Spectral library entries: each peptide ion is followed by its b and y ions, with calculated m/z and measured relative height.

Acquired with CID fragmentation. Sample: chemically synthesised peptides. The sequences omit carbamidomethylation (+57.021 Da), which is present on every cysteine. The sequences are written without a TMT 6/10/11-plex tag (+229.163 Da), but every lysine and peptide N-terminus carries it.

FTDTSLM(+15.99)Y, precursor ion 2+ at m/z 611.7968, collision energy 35
182.0812 5 y1
329.1166 55 y2
442.2006 9 y3
529.2327 9 y4
593.3132 32 b3
694.3609 9 b4
781.3929 14 b5
894.4770 100 b6
1041.5125 18 b7

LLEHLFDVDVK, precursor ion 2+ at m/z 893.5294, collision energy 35
343.2543 19 b1
376.2757 44 y1
456.3383 20 b2
475.3441 100 y2
476.2711 13 y6^2+
491.7998 3 b6^2+
532.8131 1 y7^2+
549.3133 3 b7^2+
585.3809 49 b3
590.3711 20 y3
598.8475 1 b8^2+
601.3425 2 y8^2+
656.3610 5 b9^2+
689.4395 67 y4
705.8951 2 b10^2+
722.4398 44 b4
804.4664 20 y5
835.5239 41 b5
951.5349 50 y6
982.5923 17 b6
1064.6189 25 y7
1097.6193 71 b7
1196.6876 18 b8
1201.6779 43 y8
1311.7146 97 b9
1330.7205 22 y9
1410.7831 27 b10
1443.8044 21 y10

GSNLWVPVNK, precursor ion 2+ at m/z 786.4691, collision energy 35
374.2237 2 b2
376.2757 6 y1
488.2666 15 b3
490.3187 12 y2
589.3871 3 y3
599.8609 1 y8^2+
601.3507 28 b4
686.4398 100 y4
787.4300 10 b5
886.4984 58 b6
971.5876 12 y6
1082.6196 4 b8
1084.6716 3 y7
1196.6625 2 b9
1198.7146 2 y8

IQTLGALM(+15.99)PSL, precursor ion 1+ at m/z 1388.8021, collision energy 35
471.3128 5 b2
572.3605 8 b3
685.4446 19 b4
742.4661 20 b5
813.5032 45 b6
926.5872 80 b7
1046.5551 2 y10
1073.6227 100 b8
1257.7074 7 b10

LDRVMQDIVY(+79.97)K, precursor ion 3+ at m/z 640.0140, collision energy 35
307.6948 3 b3^2+
343.2543 2 b1
357.2290 2 b4^2+
359.6906 2 y3^2+
376.2757 7 y1
416.2326 1 y4^2+
422.7492 4 b5^2+
458.2812 7 b2
473.7460 2 y5^2+
486.7785 6 b6^2+
544.2920 100 b7^2+
600.8340 26 b8^2+
603.2956 2 y7^2+
619.3054 16 y2
650.3682 7 b9^2+
718.3738 17 y3
730.8803 10 y9^2+
771.8831 3 b10^2+
788.3938 2 y10^2+
831.4579 32 y4
844.4912 4 b5
946.4848 2 y5
1087.5768 2 b7
1200.6608 1 b8

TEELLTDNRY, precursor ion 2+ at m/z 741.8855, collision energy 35
331.2179 3 b1
452.2252 81 y3
460.2605 7 b2
567.2521 2 y4
589.3031 15 b3
651.3486 46 b9^2+
668.2998 6 y5
702.3871 16 b4
781.3839 5 y6
815.4712 17 b5
894.4680 8 y7
916.5189 6 b6
1023.5106 8 y8
1031.5458 100 b7
1145.5887 2 b8
1152.5531 4 y9

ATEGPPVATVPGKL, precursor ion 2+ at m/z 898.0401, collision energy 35
301.2073 4 b1
402.2550 5 b2
489.3598 3 y2
531.2976 26 b3
546.3813 2 y3
588.3190 21 b4
604.3842 7 y10^2+
643.4340 100 y4
685.3718 4 b5
742.5024 9 y5
782.4246 1 b6
832.4928 27 b13^2+
843.5501 12 y6
881.4930 14 b7
914.5872 14 y7
952.5301 13 b8
1053.5778 15 b9
1110.7084 6 y9
1152.6462 49 b10
1207.7612 23 y10
1264.7826 24 y11
1393.8252 4 y12
1494.8729 7 y13

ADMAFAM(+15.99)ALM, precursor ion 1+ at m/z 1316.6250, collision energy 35
416.2343 13 b2
547.2748 11 b3
618.3119 22 b4
765.3802 36 b5
836.4174 50 b6
901.3980 1 y8
983.4528 33 b7
1054.4899 59 b8
1167.5740 100 b9

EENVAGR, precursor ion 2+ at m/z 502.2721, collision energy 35
175.1190 23 y1
232.1404 6 y2
258.6481 1 y5^2+
303.1775 9 y3
359.2128 31 b1
402.2459 13 y4
488.2554 51 b2
516.2889 54 y5
602.2983 64 b3
645.3315 48 y6
701.3668 80 b4
772.4039 100 b5
829.4253 69 b6

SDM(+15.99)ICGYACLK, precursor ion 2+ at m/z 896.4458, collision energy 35
317.2022 10 b1
376.2757 46 y1
432.2292 100 b2
489.3598 16 y2
579.2646 15 b3
649.3904 41 y3
680.8349 5 y9^2+
692.3486 19 b4
720.4276 51 y4
738.3483 2 y10^2+
852.3793 37 b5
883.4909 8 y5
909.4008 4 b6
940.5123 44 y6
1072.4641 22 b7
1100.5430 54 y7
1143.5012 16 b8
1213.6271 19 y8
1303.5319 7 b9
1360.6625 46 y9
1416.6160 15 b10
1475.6895 2 y10

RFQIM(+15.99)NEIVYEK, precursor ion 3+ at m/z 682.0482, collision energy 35
376.2757 6 y1
505.3183 8 y2
582.8053 19 b7^2+
639.3473 17 b8^2+
661.3983 100 b3
668.3817 18 y3
688.8815 3 b9^2+
767.4501 14 y4
770.4132 4 b10^2+
834.9345 4 b11^2+
880.5341 4 y5

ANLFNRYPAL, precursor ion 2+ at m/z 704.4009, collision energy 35
300.1918 15 y3
301.2073 16 b1
415.2502 20 b2
463.2551 10 y4
473.2770 54 b6^2+
528.3343 27 b3
554.8087 100 b7^2+
603.3351 22 b8^2+
619.3562 8 y5
638.8536 80 b9^2+
675.4027 26 b4
733.3992 10 y6
789.4457 15 b5
880.4676 21 y7
945.5468 10 b6
993.5516 12 y8
1107.5946 21 y9
1108.6101 26 b7

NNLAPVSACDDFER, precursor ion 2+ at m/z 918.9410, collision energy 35
344.2131 7 b1
451.2299 34 y3
458.2561 27 b2
549.7297 3 y9^2+
566.2569 36 y4
571.3401 50 b3
598.2560 1 y10^2+
642.3773 79 b4
681.2839 3 y5
739.4300 3 b5
838.4984 14 b6
841.3145 5 y6
912.3516 2 y7
925.5305 2 b7
996.5676 4 b8
999.3836 14 y8
1098.4520 3 y9
1156.5983 2 b9
1195.5048 100 y10
1266.5419 36 y11
1271.6251 29 b10
1379.6260 9 y12
1386.6521 29 b11
1493.6689 9 y13
1533.7205 2 b12
1662.7631 12 b13